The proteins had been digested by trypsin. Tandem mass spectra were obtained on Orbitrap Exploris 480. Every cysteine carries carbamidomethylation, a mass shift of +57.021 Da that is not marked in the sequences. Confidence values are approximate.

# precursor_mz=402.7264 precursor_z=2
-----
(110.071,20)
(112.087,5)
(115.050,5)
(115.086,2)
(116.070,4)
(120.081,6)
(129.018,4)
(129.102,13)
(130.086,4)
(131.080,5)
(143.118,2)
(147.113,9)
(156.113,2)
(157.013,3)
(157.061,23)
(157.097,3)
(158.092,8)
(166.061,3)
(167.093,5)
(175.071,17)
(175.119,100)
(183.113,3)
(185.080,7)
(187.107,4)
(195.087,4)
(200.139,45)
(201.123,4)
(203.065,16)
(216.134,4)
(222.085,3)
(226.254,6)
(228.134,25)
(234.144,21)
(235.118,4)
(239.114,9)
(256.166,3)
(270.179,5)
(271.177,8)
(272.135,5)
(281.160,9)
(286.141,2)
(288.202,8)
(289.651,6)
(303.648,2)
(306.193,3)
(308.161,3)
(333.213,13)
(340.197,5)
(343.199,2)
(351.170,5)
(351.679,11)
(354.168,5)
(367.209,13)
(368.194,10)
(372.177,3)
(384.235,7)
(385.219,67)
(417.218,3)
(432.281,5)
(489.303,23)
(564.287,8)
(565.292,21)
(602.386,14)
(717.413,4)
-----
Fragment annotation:
| m/z | ion |
|---|---|
| 147.113 | y(1) |
| 234.144 | y(2) |
| 333.213 | y(3) |
| 432.281 | y(4) |
| 489.303 | y(5) |
| 602.386 | y(6) |
| 717.413 | y(7) |
| 203.065 | b(2) |
| 129.102 | y(1)-H2O |
| 130.086 | y(1)-NH3 |
| 216.134 | y(2)-H2O |
| 175.071 | a(2) |
Putative IDs:
#1 SDLGVVSK 0.99
PTMs: none | Chemical formula: C34H61N9O13 | Mass error: -0.8 ppm | Matched intensity: 21% | Backbone bonds with an ion: 7 of 7 | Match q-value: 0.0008 | Precursor neutral mass: 803.438 Da | Stretches of unproven order: none